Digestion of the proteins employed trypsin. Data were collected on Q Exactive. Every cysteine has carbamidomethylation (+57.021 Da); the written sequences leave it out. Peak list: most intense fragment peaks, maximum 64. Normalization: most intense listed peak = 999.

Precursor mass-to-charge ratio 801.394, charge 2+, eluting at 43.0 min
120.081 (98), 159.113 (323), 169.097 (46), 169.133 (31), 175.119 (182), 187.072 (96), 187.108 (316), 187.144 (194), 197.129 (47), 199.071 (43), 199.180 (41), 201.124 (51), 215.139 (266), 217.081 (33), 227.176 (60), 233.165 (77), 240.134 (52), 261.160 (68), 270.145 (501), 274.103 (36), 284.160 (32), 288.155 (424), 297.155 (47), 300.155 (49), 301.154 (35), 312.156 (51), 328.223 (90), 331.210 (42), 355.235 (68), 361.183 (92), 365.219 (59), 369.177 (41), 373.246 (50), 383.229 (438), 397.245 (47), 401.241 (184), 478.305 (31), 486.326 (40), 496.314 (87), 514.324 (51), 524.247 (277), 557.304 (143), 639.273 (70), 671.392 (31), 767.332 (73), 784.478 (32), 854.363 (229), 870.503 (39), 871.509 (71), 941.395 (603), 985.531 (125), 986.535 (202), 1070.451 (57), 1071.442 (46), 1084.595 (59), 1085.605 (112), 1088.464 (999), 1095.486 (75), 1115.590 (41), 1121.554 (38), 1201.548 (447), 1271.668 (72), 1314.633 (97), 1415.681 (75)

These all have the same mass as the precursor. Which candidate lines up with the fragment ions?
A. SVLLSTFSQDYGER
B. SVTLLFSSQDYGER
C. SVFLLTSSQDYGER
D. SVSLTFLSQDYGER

B, SVTLLFSSQDYGER.

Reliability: confident
Peak identities:
* 120.08 = immonium F
* 159.11 = a2
* 169.10 = b2-H2O
* 175.12 = y1
* 187.07 = internal GE
* 187.11 = b2
* 187.14 = internal TL-CO
* 197.13 = internal TL-H2O
* 199.18 = internal LL-CO
* 201.12 = internal VT
* 215.14 = internal TL
* 227.18 = internal LL
* 233.17 = internal LF-CO
* 261.16 = internal LF
* 270.15 = b3-H2O
* 288.16 = b3
* 328.22 = internal TLL
* 361.18 = y3
* 373.25 = a4
* 383.23 = b4-H2O
* 401.24 = b4
* 486.33 = a5
* 496.31 = b5-H2O
* 514.32 = b5
* 524.25 = y4
* 639.27 = y5
* 767.33 = y6
* 854.36 = y7
* 941.40 = y8
* 1070.45 = y9-H2O
* 1071.44 = y9-NH3
* 1088.46 = y9
* 1201.55 = y10
* 1314.63 = y11
* 1415.68 = y12